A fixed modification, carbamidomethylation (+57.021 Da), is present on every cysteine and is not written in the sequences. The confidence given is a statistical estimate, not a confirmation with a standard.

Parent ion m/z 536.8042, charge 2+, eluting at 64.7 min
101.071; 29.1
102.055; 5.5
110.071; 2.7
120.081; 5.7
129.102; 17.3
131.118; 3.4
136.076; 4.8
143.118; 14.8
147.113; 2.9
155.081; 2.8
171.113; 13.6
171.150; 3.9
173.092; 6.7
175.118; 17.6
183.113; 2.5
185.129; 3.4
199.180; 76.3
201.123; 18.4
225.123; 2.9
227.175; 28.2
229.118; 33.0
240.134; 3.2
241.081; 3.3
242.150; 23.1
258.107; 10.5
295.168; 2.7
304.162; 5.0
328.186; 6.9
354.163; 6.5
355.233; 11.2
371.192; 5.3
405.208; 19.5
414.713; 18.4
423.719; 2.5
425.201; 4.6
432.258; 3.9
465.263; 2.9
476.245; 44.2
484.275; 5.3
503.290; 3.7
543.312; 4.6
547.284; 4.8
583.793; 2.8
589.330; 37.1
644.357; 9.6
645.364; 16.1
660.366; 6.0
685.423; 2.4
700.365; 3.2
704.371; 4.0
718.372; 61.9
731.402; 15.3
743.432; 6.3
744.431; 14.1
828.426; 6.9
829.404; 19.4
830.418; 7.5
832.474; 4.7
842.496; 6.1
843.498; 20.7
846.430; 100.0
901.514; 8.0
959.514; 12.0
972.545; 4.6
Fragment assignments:
* 175.118 = y1 +R
* 304.162 = y2 +E
* 405.208 = y3 +T
* 476.245 = y4 +A
* 589.330 = y5 +L
* 295.168 = y5++
* 718.372 = y6 +E
* 846.430 = y7 +Q
* 423.719 = y7++
* 959.514 = y8 +L
* 227.175 = b2 +LL
* 355.233 = b3 +Q
* 484.275 = b4 +E
* 700.365 = y6-H2O
* 828.426 = y7-H2O
* 829.404 = y7-NH3
* 414.713 = y7-H2O++
* 199.180 = a2
* 155.081 = internal AT-H2O
* 173.092 = internal AT
* 185.129 = internal LA
* 242.150 = internal LQ
* 258.107 = internal QE
* 371.192 = internal LQE
* 101.071 = Q immonium
* 102.055 = E immonium
Shortlist:
- LLQELATER - almost certain
Chemical formula: C46H81N13O16
Theoretical neutral mass: 1071.5924 Da
Intensity explained: 65%
Bond coverage: 8 of 8
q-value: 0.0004
Neutral mass: 1071.594 Da
Residues the ladder does not order: none
Probable co-eluting peptide: VEVVTGPLEK, charge 2, m/z 535.81; its peaks: y1 147.113, b2 229.118, b3 328.186, y5 543.312, y6 644.357, y7 743.432, y8 842.496

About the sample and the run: Protease: trypsin. The instrument in this experiment was Orbitrap Exploris 480; ions were fragmented by HCD.